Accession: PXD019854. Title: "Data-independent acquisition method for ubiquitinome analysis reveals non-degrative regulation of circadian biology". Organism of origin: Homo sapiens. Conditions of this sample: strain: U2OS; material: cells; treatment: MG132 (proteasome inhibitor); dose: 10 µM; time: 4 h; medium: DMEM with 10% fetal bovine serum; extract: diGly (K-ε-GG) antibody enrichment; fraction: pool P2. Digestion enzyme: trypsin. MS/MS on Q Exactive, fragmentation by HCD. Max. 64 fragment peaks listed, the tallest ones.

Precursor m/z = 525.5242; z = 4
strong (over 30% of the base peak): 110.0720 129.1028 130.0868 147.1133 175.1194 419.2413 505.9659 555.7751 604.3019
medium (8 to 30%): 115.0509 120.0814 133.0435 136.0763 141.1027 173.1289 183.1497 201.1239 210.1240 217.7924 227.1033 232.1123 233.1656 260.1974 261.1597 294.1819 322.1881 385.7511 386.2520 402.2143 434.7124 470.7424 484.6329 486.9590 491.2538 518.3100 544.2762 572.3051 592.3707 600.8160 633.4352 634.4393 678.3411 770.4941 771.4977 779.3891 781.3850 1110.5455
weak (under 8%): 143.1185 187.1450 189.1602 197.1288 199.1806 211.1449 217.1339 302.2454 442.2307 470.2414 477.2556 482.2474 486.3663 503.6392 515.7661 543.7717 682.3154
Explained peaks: 110.07 -> immonium H, 120.08 -> immonium F, 133.04 -> immonium C(cam), 173.13 -> internal-SL-CO, 175.12 -> y1, 183.15 -> internal-PI-CO, 197.13 -> internal-VP, 201.12 -> internal-SL, 210.12 -> y3++, 211.14 -> internal-PI, 227.10 -> internal-EP, 233.17 -> a2, 261.16 -> b2, 322.19 -> y2, 402.21 -> y3-NH3, 419.24 -> y3, 434.71 -> b7++, 482.25 -> b8-H2O++, 491.25 -> b8++, 518.31 -> y4, 555.78 -> b9++, 604.30 -> b10++, 678.34 -> y5, 682.32 -> b5, 779.39 -> y6, 781.39 -> b6, 1110.55 -> b9
Likeliest peptide: LFM[Oxidation]HHVSLEPITC[Carbamidomethyl]VPFR, 0.90
Formula: C96H147N25O24S2
Monoisotopic mass: 2098.0492 Da
Precursor error: +8.8 ppm
Intensity explained: 56%
Bond coverage: 13 of 16
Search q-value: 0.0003
Source protein: Breast cancer type 2 susceptibility protein (BRCA2, P51587)
Taxon: Homo sapiens
Observed mass: 2098.068 Da